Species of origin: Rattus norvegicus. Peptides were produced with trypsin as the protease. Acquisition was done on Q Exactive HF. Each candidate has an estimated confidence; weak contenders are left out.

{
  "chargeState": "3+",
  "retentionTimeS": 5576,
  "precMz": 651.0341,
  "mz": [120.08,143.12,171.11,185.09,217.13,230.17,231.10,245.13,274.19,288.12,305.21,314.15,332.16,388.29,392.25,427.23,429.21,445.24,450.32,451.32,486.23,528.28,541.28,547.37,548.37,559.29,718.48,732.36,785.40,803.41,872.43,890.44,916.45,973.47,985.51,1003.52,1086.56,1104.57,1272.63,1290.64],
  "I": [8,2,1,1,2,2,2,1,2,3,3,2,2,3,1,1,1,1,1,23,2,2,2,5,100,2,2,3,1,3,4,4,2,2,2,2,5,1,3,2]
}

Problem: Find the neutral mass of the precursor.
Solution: Neutral mass: 1950.080 Da; formula: (m/z − 1.00728) × 3.

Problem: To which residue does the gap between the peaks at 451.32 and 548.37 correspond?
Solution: The separation is 97.05, consistent with proline (P) at residue mass 97.05.

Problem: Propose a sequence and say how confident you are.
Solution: IGFGPSPFSLTEGLPK(tmtpro)
Est. probability: 99%

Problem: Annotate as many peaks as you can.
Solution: 120.08 is imm. F; 143.12 is a2; 171.11 is b2; 185.09 is int(PS); 217.13 is int(PF-CO); 231.10 is int(TE); 245.13 is int(PF); 288.12 is int(TEG); 305.21 is tag ion; 314.15 is int(SPF-H2O); 332.16 is int(SPF); 429.21 is int(PSPF); 445.24 is int(PFSL); 451.32 is y1; 541.28 is b6-H2O; 548.37 is y2; 559.29 is b6; 718.48 is y4; 785.40 is b8-H2O; 803.41 is b8; 872.43 is b9-H2O; 890.44 is b9; 985.51 is b10-H2O; 1003.52 is b10; 1086.56 is b11-H2O; 1104.57 is b11; 1272.63 is b13-H2O; 1290.64 is b13

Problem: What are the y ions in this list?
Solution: y1, y2 and y4.

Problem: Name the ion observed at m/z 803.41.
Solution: The peak at m/z 803.41 is assigned to b8, which represents the first 8 residues (IGFGPSPF), charge 1+.

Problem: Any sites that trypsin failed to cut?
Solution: Zero.

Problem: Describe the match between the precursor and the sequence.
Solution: That is an error of +0.9 ppm, since the calculated m/z is 651.0335.